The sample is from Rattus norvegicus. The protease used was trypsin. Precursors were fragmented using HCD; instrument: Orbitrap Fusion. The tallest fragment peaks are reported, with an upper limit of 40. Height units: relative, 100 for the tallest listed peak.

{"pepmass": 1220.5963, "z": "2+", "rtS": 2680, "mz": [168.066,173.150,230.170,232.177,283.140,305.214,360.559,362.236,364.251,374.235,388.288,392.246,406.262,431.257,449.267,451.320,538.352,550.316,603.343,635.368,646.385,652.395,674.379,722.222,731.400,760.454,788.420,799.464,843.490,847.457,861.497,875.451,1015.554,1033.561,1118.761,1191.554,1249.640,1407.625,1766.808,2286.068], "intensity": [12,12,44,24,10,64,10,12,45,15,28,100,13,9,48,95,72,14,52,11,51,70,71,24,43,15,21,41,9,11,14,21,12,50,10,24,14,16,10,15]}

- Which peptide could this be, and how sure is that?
    [TMTpro]-SGPGAGGSGSGDTDSFFNSK[TMTpro] [99%]

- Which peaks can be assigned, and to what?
  int(GPGA): 283.140
cleaved tag: 305.214
a1: 364.251
b1: 392.246
b2-H2O: 431.257
b2: 449.267
y1: 451.320
y2: 538.352
b4: 603.343
y3-NH3: 635.368
a5: 646.385
y3: 652.395
b5: 674.379
b6: 731.400
b7: 788.420
y4: 799.464
a8: 847.457
b8: 875.451
y6-H2O: 1015.554
y6: 1033.561
b12: 1191.554
y8: 1249.640
b14: 1407.625
y15: 1766.808